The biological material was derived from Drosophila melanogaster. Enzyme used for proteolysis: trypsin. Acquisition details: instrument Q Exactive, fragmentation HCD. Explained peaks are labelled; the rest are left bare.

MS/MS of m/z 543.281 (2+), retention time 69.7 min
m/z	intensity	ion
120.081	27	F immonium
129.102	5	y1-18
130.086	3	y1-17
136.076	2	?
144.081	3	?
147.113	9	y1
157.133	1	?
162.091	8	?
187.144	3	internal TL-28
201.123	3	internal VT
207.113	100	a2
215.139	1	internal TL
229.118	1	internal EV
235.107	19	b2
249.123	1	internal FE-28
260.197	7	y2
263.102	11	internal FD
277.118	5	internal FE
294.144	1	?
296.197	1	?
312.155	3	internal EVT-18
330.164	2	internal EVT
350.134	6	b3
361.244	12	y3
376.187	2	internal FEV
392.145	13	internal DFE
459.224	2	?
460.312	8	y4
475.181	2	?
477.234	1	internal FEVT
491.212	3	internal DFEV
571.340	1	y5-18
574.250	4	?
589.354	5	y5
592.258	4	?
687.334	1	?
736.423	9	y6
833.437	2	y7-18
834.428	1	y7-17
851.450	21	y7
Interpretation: SFDFEVTLK
Confidence: very high, 99%
Close rivals: -
Modifications: none | Chemical formula: C51H76N10O16 | Calculated mass: 1084.5441 Da | Share of listed intensity explained: 91% | Protein: FACT complex subunit Ssrp1 (Ssrp, Q05344) | Position in protein: 388-396 | Organism: Drosophila melanogaster | Observed mass: 1084.547 Da